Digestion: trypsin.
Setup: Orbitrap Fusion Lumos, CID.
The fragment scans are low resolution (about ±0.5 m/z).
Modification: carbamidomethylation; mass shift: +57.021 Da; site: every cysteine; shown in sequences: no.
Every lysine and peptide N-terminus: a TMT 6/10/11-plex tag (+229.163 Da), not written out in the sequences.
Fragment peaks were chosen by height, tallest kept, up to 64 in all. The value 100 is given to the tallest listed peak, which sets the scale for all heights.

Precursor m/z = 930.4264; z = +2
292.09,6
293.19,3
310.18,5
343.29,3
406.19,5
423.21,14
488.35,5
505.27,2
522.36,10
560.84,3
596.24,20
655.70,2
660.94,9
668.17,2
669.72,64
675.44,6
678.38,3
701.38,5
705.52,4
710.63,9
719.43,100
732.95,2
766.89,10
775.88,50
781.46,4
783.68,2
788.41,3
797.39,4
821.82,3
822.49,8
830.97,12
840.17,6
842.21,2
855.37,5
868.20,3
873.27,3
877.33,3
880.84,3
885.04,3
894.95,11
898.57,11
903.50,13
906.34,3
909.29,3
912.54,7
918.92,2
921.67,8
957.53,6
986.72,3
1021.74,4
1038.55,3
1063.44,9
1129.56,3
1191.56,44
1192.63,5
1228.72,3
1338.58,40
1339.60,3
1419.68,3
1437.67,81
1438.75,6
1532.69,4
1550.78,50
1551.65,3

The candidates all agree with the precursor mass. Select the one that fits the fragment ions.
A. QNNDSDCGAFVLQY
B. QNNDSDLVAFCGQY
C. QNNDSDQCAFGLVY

Choice A, QNNDSDCGAFVLQY.

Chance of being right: 99%
Peaks accounted for: b11 at 1437.67; b12 at 1550.78; b9 at 1191.56; b10 at 1338.58; y3 at 423.21; b6 at 903.50; y4 at 522.36; b7 at 1063.44; p-18^2 at 921.67; y2-18 at 292.09; y8 at 957.53; b11 13C at 1438.75; y2 at 310.18; b4 at 701.38; b9 13C at 1192.63; y3-17 at 406.19; b12-18 at 1532.69; y7 at 797.39; b5 at 788.41; b10 13C at 1339.60; b12 13C at 1551.65; b11-18 at 1419.68; y4-17 at 505.27